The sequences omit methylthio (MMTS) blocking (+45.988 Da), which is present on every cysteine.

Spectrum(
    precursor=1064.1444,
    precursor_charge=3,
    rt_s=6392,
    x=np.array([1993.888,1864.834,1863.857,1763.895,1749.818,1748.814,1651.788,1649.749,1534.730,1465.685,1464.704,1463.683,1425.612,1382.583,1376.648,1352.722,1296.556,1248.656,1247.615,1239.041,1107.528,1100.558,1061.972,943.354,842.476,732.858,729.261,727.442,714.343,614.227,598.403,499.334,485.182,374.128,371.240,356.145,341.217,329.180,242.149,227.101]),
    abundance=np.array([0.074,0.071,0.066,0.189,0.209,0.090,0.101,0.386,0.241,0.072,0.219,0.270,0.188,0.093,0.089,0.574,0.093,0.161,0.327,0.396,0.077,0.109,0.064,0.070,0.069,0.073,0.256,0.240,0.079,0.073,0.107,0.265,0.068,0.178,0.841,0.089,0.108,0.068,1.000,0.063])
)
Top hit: GAIVSGDNPEEEEDVDASEFEEDEVKPVR
ID confidence: very high, 99%
Next best: none
Formula: C133H204N34O57 | Monoisotopic mass: 3189.4110 Da | Error: +0.1 ppm | Backbone bonds with an ion: 16 of 28 | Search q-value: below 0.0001 | From protein: Phospholipid-transporting ATPase accessory subunit LEM3 (LEM3, P42838) | Protein's organism: Saccharomyces cerevisiae | Neutral mass: 3189.411 Da
Ion assignments: 242.149 b3; 371.240 y3; 1239.041 y21++; 1649.749 y14; 1247.615 y10; 1463.683 y12; 499.334 y4; 1534.730 y13; 727.442 y6; 1425.612 y25++; 374.128 int(SGDN); 1100.558 y9; 341.217 b4; 598.403 y5; 1748.814 y15; 356.145 int(PEE); 1376.648 y11; 714.343 b8; 614.227 int(PEEEE); 842.476 y7; 1863.857 y16; 227.101 int(PE)

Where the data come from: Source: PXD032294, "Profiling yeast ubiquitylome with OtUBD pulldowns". Sampled organism(s): Saccharomyces cerevisiae. Sample conditions: material: whole cell lysate, affinity pulldown eluate; medium: YPD; time: mid-exponential phase. Digested with trypsin. Instrument: Q Exactive.